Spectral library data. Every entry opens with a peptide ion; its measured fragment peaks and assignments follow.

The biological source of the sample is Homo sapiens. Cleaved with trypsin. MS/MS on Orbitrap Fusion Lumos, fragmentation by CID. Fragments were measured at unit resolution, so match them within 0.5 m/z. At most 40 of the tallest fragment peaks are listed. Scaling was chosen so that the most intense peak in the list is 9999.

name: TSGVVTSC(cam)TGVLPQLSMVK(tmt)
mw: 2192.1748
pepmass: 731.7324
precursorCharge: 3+
ions:
  339.2: 492
  376.3: 4401  # y1
  408.2: 617
  426.2: 418  # b5-H2O
  444.3: 462  # b5
  451.2: 471
  475.4: 9999  # y2
  476.4: 415  # y2 iso1
  507.5: 591
  516.4: 6996  # b11-H2O^2 or y7^2
  521.4: 460
  539.3: 724
  545.4: 498  # b6
  573.0: 4692  # b12-H2O^2 or y8^2
  582.0: 1305  # b12^2
  606.4: 2286  # y3
  650.9: 424  # y10^2
  652.3: 495
  656.3: 444
  693.5: 2959  # y4
  694.4: 728
  719.9: 619
  751.0: 2946  # b15^2
  769.5: 484
  785.5: 3051  # b16-H2O^2
  794.5: 2328  # b16^2
  806.6: 718  # y5
  825.1: 512  # y13^2
  851.1: 7607  # b17-H2O^2
  860.1: 1752  # b17^2
  872.5: 2746
  875.6: 920  # y14^2
  909.6: 5302  # b18^2
  925.2: 395  # y15^2
  1031.6: 940  # y7
  1049.5: 3669  # b11
  1050.6: 463  # b11 iso1
  1144.6: 1009  # b12-H2O
  1162.6: 5751  # b12
  1163.7: 875  # b12 iso1
Estimated probability: 99%

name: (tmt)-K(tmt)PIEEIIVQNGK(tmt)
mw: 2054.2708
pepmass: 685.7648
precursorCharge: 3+
ions:
  358.3: 1362  # y1-H2O
  376.3: 2673  # y1
  388.8: 1146
  433.4: 1581  # y2
  464.2: 688  # b4^2
  477.5: 1608
  514.4: 1708
  528.7: 2583  # b5^2
  547.4: 2315  # y3
  548.4: 830  # y3 iso1
  559.8: 1411
  568.5: 1006
  574.4: 1229
  585.2: 7001  # b6^2
  592.5: 2146
  593.4: 787
  619.6: 1004
  641.4: 6620  # b7^2
  642.0: 7206
  647.5: 9999
  653.5: 8691
  658.5: 1191  # y4-NH3
  668.2: 1202
  674.2: 3288
  675.5: 1703  # y4
  676.6: 931  # y4 iso1
  691.4: 1092  # b8^2
  721.5: 651
  732.9: 867
  741.6: 1077
  755.5: 3174  # b9^2
  774.6: 1727  # y5
  775.5: 1193
  776.6: 2932
  794.6: 1440
  795.6: 1322
  812.6: 1215
  832.2: 645
  841.1: 6347
  1281.8: 1108  # b7
Estimated probability: 99%